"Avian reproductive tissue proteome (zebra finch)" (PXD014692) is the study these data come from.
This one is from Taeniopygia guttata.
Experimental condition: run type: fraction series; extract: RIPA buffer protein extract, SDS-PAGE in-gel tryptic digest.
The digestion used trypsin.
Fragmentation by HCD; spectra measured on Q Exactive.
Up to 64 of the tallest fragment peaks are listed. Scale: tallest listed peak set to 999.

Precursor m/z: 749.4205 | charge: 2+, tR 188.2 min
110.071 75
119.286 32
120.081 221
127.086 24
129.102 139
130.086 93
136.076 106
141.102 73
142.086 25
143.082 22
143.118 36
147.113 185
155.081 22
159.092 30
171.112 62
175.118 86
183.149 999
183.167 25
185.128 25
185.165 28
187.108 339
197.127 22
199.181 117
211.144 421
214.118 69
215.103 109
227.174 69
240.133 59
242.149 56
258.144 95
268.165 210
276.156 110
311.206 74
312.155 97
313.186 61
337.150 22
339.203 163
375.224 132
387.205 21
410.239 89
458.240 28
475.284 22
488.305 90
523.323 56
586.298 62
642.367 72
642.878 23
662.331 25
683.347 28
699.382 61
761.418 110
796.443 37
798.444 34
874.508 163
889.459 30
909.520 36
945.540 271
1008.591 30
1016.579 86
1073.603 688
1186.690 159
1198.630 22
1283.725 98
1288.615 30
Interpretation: DVPLGAALC[Carbamidomethyl]IIVEK [0.99]
Molecular formula: C67H116N16O20S | Calculated mass: 1496.8273 Da | Explained intensity: 80% | Backbone bonds with an ion: 11 of 13 | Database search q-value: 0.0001
Identified fragments:
  129.102 y_1-H2O+
  130.086 y_1-NH3+
  143.082 int. AA
  143.118 int. LG-CO
  147.113 y_1+
  171.112 int. LG
  183.149 int. PL-CO
  185.128 int. AL
  187.108 a_2+
  197.127 int. VP
  199.181 int. II-CO
  211.144 int. PL
  215.103 b_2+
  227.174 int. II
  242.149 int. LGA
  258.144 y_2-H2O+
  268.165 int. PLG
  276.156 y_2+
  312.155 b_3+
  313.186 int. LGAA
  339.203 int. PLGA
  375.224 y_3+
  387.205 int. LC[Carbamidomethyl]I
  410.239 int. PLGAA
  458.240 int. ALC[Carbamidomethyl]I
  488.305 y_4+
  523.323 int. PLGAAL
  642.367 y_12++
  761.418 y_6+
  874.508 y_7+
  945.540 y_8+
  1016.579 y_9+
  1073.603 y_10+
  1186.690 y_11+
  1283.725 y_12+